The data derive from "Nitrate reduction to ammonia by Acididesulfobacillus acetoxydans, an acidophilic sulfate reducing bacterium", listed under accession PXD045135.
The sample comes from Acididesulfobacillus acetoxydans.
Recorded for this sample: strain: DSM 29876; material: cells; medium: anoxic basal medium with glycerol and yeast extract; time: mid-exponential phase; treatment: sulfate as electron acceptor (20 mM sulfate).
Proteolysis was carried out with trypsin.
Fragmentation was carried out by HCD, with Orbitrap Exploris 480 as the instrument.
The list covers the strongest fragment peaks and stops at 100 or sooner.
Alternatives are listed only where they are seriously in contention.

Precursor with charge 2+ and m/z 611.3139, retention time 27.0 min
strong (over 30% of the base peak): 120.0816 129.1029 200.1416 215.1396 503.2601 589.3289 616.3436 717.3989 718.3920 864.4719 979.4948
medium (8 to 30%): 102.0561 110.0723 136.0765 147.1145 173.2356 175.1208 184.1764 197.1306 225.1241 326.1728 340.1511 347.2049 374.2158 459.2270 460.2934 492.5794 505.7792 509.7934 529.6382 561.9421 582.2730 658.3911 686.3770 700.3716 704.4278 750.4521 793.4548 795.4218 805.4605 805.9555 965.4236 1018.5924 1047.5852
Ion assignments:
- a1, 102.0561
- imm(F), 120.0816
- y1, 175.1208
- a2, 215.1396
- b2-H2O, 225.1241
- b3-H2O, 340.1511
- y3, 374.2158
- y4, 503.2601
- y5, 616.3436
- y6-NH3, 700.3716
- y6, 717.3989
- y7, 864.4719
- y8, 979.4948
Rank 1: ELDFTLEQAR
P(correct): 99%
Modifications: none
Chemical formula: C53H84N14O19
Monoisotopic mass: 1220.6037 Da
Mass error: +7.8 ppm
Explained intensity: 48%
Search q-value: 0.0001
Protein: Glutamate-1-semialdehyde 2,1-aminomutase (hemL, A0A8S0Y379)
Taxon: Acididesulfobacillus acetoxydans
Residues whose order the peaks leave open: E1-L2, Q8-A9